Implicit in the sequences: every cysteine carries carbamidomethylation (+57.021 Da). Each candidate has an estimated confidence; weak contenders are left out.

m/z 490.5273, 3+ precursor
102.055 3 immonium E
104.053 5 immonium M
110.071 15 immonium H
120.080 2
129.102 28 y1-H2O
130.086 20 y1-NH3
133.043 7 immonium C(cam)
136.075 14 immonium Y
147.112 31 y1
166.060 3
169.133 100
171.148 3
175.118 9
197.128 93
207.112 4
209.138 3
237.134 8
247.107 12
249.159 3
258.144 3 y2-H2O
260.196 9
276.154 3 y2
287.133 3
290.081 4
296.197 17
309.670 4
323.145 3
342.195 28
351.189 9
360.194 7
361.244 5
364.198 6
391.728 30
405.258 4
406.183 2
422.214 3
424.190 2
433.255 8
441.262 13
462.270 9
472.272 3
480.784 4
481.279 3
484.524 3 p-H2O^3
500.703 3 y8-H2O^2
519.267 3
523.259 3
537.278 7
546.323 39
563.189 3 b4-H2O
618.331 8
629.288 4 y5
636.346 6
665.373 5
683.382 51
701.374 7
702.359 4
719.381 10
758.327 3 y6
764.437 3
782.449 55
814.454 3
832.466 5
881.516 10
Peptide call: QYCEMESHEEK, 90%
Modifications: only the fixed ones
Error: +0.1 ppm

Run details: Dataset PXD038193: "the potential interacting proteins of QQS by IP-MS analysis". Sampled organism(s): Arabidopsis thaliana. Experimental condition: material: anthers; time: flower stage 12-15; genotype: QQS overexpression (35S:QQS-GFP); extract: anti-GFP immunoprecipitation. Proteins were cut into peptides with trypsin. Fragment spectra were generated by HCD and measured on LTQ.